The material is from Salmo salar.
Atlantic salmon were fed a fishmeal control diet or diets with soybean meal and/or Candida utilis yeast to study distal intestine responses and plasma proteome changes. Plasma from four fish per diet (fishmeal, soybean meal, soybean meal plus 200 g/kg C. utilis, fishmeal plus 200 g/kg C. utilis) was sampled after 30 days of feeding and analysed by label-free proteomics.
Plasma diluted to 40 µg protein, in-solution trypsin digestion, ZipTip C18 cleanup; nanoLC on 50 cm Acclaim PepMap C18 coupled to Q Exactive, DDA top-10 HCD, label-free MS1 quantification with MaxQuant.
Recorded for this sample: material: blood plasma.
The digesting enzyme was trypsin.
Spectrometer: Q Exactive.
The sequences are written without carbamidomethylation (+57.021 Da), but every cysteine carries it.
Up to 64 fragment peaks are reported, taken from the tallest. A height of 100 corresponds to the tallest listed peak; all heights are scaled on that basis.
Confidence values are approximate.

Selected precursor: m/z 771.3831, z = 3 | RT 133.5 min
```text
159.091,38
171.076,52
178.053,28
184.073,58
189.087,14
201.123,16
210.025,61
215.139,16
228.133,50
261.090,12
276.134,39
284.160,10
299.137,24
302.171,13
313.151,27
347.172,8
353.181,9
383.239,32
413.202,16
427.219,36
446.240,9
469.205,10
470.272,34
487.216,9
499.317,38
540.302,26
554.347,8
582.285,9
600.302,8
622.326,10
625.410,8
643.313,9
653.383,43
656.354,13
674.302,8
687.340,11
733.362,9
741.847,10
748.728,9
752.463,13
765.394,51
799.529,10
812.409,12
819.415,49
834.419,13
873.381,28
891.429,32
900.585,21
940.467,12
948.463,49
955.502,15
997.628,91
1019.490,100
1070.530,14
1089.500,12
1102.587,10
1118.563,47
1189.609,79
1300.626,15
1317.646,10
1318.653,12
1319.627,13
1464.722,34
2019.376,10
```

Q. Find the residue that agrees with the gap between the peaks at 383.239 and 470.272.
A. Gap 87.033: serine (S), residue mass 87.032.

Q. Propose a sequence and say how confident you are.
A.
#1 STQSTIMVFQAVAEYWSHVK (prob. 0.99)

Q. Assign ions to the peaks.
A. 159.091 is Imm-W, 171.076 is b2-H2O+, 189.087 is b2+, 215.139 is internal TI, 276.134 is internal FQ, 284.160 is internal STI-H2O, 299.137 is b3-H2O+, 302.171 is internal STI, 347.172 is internal FQA, 383.239 is y3+, 446.240 is internal VFQA, 470.272 is y4+, 487.216 is b5-H2O+, 600.302 is b6-H2O+, 656.354 is y5+, 765.394 is p-H2O+++, 819.415 is y6+, 948.463 is y7+, 1019.490 is y8+, 1118.563 is y9+, 1189.609 is y10+, 1300.626 is y11-NH3+, 1317.646 is y11+, 1318.653 is y11+ isotope, 1464.722 is y12+

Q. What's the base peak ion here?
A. m/z 1019.490 = y8+; the last 8 residues (AEYWSHVK), charge 1+.

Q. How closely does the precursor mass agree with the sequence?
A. Referenced to the computed m/z of 771.3842, the error is -1.4 ppm.

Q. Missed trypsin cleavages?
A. Count: 0.